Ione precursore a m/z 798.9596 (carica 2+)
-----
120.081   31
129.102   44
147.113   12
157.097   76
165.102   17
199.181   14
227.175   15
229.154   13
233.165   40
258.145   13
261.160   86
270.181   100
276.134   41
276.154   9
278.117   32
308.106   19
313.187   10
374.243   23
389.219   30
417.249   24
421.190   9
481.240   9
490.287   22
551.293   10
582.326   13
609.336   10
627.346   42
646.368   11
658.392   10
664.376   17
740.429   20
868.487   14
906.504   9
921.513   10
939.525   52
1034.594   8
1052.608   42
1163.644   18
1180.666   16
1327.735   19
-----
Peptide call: (carb)-LLFQLAQLHTLEK [99%]
PTMs: carbamylation on the N-terminus | Molecular formula: C74H121N19O20
Annotated peaks: 147.113 (y1); 276.154 (y2); 490.287 (y4); 627.346 (y5); 740.429 (y6); 868.487 (y7); 939.525 (y8); 1052.608 (y9); 1180.666 (y10); 1327.735 (y11); 664.376 (y11^2); 157.097 (b1); 270.181 (b2); 417.249 (b3); 658.392 (b5); 258.145 (y2-H2O); 609.336 (y5-H2O); 921.513 (y8-H2O); 1034.594 (y9-H2O); 1163.644 (y10-NH3); 582.326 (y10-NH3^2); 129.102 (a1); 233.165 (internal LF-CO); 261.160 (internal LF); 276.134 (internal FQ); 313.187 (internal QLA); 389.219 (internal LFQ); 481.240 (internal HTLE); 120.081 (immonium F)

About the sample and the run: Species of origin: Homo sapiens. Recorded for this sample: clinical group: histologically normal; time: adult; material: CD4+ T cells; extract: basic reversed-phase peptide fractionation; method: basic reversed-phase fractionation, LTQ Orbitrap Elite; fraction: 04. enzyme=trypsin. The peptide ions were fragmented by HCD.